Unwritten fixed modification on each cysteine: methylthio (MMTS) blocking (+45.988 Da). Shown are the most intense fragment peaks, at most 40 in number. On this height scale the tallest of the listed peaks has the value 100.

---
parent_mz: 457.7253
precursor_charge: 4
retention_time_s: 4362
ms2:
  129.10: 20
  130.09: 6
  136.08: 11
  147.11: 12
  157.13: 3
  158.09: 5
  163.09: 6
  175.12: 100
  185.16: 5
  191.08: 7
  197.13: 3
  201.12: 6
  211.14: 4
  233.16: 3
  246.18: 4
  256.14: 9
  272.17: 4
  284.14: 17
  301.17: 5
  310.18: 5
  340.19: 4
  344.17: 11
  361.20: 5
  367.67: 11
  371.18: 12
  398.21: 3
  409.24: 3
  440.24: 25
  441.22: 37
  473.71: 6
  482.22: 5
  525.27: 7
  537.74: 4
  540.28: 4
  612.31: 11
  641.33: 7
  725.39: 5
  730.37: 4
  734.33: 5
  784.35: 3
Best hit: HRDPNNPDQLTMYVK
Posterior probability: 0.99
Not ruled out: none in contention
Modified residues: none
Calculated monoisotopic mass: 1826.8734 Da
Matched intensity: 23%
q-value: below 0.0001
From protein: Ferric/cupric reductase transmembrane component 1 (FRE1, P32791)
Measured neutral mass: 1826.872 Da
Matched peaks:
y1: 147.11
y2: 246.18
y3: 409.24
y4: 540.28
y5: 641.33
b6: 734.33
b6(2+): 367.67
b8(2+): 473.71
b9(2+): 537.74
y1-H2O: 129.10
y1-NH3: 130.09
immonium Y: 136.08

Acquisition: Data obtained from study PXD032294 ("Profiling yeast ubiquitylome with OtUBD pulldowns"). The sample was obtained from Saccharomyces cerevisiae. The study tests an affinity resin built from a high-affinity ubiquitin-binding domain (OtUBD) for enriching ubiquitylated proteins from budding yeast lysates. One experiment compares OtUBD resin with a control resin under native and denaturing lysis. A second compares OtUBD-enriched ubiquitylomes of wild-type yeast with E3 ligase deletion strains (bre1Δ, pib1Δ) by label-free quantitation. The proteins had been digested by trypsin. The spectra were recorded on Q Exactive.